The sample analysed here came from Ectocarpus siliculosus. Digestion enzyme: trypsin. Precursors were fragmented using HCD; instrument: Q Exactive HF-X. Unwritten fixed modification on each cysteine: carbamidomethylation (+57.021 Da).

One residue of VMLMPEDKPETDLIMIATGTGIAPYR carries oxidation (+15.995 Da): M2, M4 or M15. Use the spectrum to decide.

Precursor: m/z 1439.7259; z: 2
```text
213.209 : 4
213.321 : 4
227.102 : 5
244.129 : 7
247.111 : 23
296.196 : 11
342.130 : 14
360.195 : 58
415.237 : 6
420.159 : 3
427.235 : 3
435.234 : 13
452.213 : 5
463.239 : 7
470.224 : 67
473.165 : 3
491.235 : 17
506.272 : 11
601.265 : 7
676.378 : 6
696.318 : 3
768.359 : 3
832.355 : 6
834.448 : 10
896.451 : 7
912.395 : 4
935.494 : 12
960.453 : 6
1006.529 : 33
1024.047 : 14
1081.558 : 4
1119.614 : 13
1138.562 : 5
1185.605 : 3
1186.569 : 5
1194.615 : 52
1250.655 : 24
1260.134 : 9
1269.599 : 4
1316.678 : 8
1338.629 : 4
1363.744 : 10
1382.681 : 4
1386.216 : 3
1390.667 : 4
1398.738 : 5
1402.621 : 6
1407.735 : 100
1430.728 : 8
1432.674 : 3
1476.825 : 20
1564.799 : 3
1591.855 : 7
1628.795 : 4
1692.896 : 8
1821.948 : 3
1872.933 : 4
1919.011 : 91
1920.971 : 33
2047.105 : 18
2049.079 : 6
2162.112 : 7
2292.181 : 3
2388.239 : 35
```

A modification at M2 accounts for b2+ at 247.111, b3+ at 360.195 and y23++ at 1260.134, whereas one at M4 does not. What is seen for b3+ at 360.195, y22++ at 1194.615 and y18+ at 1919.011 fits M2 and does not fit M15. The modification is on M2: VM[+15.9949]LMPEDKPETDLIMIATGTGIAPYR.

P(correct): 99%
Fragment annotation: 1919.011 (y18+) | 470.224 (internal-PEDK) | 360.195 (b3+) | 1194.615 (y22++) | 2388.239 (y22+) | 1006.529 (y10+) | 1250.655 (y12+) | 247.111 (b2+) | 1476.825 (y14+) | 2047.105 (y19+) | 491.235 (b4+) | 342.130 (internal-PED) | 1024.047 (y19++) | 435.234 (y3+) | 1119.614 (y11+) | 935.494 (y9+) | 296.196 (b3-CH4SO+) | 506.272 (y4+) | 834.448 (y8+) | 1363.744 (y13+) | 1260.134 (y23++) | 1692.896 (y16+) | 1430.728 (prec-H2O++) | 1316.678 (y24++) | 1591.855 (y15+) | 244.129 (internal-DK) | 463.239 (a4+) | 896.451 (b8-CH4SO+) | 2162.112 (y20+) | 960.453 (b8+) | 1402.621 (b12+) | 676.378 (y6+) | 832.355 (b7+) | 227.102 (internal-PE) | 1628.795 (b14+) | 1872.933 (b16+) | 1269.599 (b11-H2O+) | 1338.629 (b12-CH4SO+) | 1081.558 (y20++) | 768.359 (b7-CH4SO+) | 427.235 (b4-CH4SO+) | 696.318 (internal-PEDKPE) | 1821.948 (y17+) | 1185.605 (y22-H2O++) | 1564.799 (b14-CH4SO+)